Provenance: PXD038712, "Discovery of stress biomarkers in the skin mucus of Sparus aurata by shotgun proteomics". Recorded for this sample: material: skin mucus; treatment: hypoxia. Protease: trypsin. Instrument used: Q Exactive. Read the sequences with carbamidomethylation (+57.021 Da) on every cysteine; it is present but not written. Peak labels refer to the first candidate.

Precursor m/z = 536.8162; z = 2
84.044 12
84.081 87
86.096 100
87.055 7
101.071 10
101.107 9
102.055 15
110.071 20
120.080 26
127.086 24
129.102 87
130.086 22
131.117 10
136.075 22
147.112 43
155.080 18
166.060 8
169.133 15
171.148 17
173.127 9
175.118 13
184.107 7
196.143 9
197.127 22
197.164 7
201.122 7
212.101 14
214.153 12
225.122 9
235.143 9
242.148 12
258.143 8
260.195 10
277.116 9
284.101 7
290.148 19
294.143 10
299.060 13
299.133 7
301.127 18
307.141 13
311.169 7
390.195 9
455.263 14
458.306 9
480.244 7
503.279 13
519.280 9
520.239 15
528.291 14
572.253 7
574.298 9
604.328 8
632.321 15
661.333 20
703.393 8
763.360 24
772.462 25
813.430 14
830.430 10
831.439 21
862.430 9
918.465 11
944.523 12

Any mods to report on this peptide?
Negative.

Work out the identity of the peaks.
84.044 Imm-E-H2O, 84.081 Imm-K-NH3, 86.096 Imm-L/I, 101.107 a(1), 102.055 Imm-E, 129.102 y(1)-H2O, 130.086 y(1)-NH3, 147.112 y(1), 260.195 y(2), 813.430 b(7), 831.439 y(7), 944.523 y(8)

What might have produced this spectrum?
  KLEEEALLK	very strong
Looks chimeric with: GPGSISGPLCK (2+, m/z 536.78): 155.080 b(2), 212.101 b(3), 299.133 b(4), 307.141 y(2), 574.298 y(5), 661.333 y(6), 918.465 y(9)